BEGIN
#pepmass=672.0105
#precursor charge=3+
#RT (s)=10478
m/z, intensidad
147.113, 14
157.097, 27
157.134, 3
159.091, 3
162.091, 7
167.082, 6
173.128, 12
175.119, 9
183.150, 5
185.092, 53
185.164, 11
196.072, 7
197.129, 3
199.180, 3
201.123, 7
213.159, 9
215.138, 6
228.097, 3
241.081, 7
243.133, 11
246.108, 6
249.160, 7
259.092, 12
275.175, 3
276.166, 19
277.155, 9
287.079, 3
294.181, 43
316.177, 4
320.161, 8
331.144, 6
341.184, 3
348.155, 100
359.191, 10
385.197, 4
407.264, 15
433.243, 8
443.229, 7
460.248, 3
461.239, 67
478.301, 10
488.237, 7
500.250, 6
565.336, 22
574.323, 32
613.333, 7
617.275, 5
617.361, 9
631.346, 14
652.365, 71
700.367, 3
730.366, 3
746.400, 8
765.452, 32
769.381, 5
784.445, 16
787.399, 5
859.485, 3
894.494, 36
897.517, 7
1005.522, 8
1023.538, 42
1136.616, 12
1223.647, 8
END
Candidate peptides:
  (+42.01)-AAYLLGC(+57.02)SLEELSSAIFK 90%
Chemical formula: C91H144N20O29S; Theoretical neutral mass: 2013.0129 Da; Explained intensity: 80%; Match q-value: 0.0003; Protein: Unconventional myosin-XVIIIa (Myo18a, Q9JMH9); Neutral mass: 2013.010 Da
Fragment matches:
147.113 y1
157.097 a2
167.082 b2-H2O
173.128 SL-CO internal
185.092 b2
201.123 SL internal
215.138 LE-CO internal
228.097 SSA-H2O internal
241.081 EE-H2O internal
243.133 LE internal
246.108 SSA internal
259.092 EE internal
277.155 y2-NH3
294.181 y2
320.161 a3
331.144 LGC(+57.02) internal
348.155 b3
359.191 LSSA internal
407.264 y3
433.243 a4
443.229 b4-H2O
461.239 b4
478.301 y4
565.336 y5
574.323 b5
613.333 b6-H2O
631.346 b6
652.365 y6
765.452 y7
894.494 y8
1005.522 y9-H2O
1023.538 y9
1136.616 y10
1223.647 y11

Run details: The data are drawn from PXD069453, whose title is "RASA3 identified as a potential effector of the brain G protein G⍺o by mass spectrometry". Sample species: Mus musculus. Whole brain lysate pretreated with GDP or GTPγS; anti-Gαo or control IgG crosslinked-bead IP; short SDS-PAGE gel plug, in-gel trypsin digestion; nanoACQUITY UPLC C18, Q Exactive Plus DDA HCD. Sample details: material: whole brain lysate immunoprecipitate; treatment: anti-Gαo IP, GDP; dose: 100 µM nucleotide; extract: gel plug in-gel tryptic digest. The protein sample was treated with trypsin for digestion. The mass spectrometer was Q Exactive Plus.